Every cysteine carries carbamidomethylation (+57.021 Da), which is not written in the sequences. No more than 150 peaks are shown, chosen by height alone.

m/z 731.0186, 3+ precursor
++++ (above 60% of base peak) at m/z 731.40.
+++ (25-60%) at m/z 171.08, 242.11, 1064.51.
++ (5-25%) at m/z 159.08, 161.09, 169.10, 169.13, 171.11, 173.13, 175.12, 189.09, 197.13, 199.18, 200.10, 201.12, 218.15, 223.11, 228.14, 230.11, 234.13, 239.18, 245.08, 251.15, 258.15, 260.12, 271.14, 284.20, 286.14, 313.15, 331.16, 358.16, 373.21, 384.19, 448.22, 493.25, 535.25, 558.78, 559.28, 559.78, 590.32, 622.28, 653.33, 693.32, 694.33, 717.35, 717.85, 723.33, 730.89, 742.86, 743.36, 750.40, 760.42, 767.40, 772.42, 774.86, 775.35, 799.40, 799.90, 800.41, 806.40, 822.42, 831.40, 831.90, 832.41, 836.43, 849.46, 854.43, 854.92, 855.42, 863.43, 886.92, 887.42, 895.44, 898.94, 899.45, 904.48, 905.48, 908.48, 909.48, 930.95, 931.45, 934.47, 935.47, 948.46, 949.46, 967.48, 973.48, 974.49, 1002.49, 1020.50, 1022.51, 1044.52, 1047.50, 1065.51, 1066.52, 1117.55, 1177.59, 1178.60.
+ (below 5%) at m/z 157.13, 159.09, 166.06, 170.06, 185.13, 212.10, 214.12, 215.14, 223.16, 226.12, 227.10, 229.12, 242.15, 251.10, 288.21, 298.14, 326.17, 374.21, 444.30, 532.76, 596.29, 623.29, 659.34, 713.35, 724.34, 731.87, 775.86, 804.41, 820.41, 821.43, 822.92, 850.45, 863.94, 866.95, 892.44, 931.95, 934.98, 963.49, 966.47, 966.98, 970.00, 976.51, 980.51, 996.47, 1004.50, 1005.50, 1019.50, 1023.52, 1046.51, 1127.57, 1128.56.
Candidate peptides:
1. TSAAAQLDELM(ox)AHLTEM(ox)QAK, probability 0.99
Modified residues: oxidation on M11 and oxidation on M17; Calculated monoisotopic mass: 2190.0297 Da; Mass error: +2.0 ppm; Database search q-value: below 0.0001; Neutral mass: 2190.034 Da; Order taken from the database: T1-S2, M17-Q18, A19-K20
Annotation:
242.11	b3-18
171.08	b2-18
260.12	b3
622.28	y5
831.40	y14^2
831.90	y14^2 13C
799.40	y14-64^2
774.86	y13^2
931.45	y16^2 13C
899.45	y16-64^2 13C
898.94	y16-64^2
775.35	y13^2 13C
887.42	b9
189.09	b2
723.33	y6
161.09	a2
742.86	y13-64^2
973.48	y8
331.16	b4
201.12	y2-17
799.90	y14-64^2 13C
886.92	y15-17^2
836.43	y7
909.48	y8-64
863.43	y15-64^2
832.41	y14^2 13C2
1044.52	y9
930.95	y16^2
358.16	int LDE
800.41	y14-64^2 13C2
717.35	y12^2
230.11	int SAA
895.44	y15^2
313.15	b4-18
218.15	y2
384.19	b5-18
974.49	y8 13C
271.14	int AAQ
717.85	y12^2 13C
493.25	y4
934.47	y17-64^2
772.42	y7-64
863.94	y15-64^2 13C
775.86	y13^2 13C2
966.47	y17^2
931.95	y16^2 13C2
214.12	int AAA
934.98	y17-64^2 13C
596.29	y10^2
659.34	y6-64
212.10	int SAA-18

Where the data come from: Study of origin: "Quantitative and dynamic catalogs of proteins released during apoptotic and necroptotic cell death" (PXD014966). Sampled organism(s): Homo sapiens. Digestion: trypsin. Fragmentation = HCD.